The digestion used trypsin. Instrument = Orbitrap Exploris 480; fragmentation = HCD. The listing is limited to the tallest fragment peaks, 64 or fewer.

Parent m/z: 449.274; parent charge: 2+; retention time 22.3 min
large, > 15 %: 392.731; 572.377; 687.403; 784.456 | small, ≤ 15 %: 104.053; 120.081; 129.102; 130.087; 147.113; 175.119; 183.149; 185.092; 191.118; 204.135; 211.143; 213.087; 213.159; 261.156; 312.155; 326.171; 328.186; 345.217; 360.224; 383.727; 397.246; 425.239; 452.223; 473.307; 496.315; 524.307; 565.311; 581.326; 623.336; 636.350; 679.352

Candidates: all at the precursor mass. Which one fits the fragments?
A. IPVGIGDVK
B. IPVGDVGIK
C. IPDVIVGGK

Option: C; peptide: IPDVIVGGK. Ion matches (b and y): 5 for A, 6 for B and 12 for C.

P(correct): 99%
Peak identities: 392.731 [y8++], 784.456 [y8], 687.403 [y7], 572.377 [y6], 360.224 [y4], 213.087 [int PD], 473.307 [y5], 312.155 [int PDV], 261.156 [y3], 425.239 [b4], 129.102 [y1-H2O], 524.307 [int PDVIV], 183.149 [a2], 185.092 [int PD-CO], 397.246 [a4], 211.143 [b2], 147.113 [y1], 204.135 [y2], 328.186 [int DVI], 383.727 [y8-H2O++], 326.171 [b3], 581.326 [int PDVIVG], 130.087 [y1-NH3], 213.159 [int VI]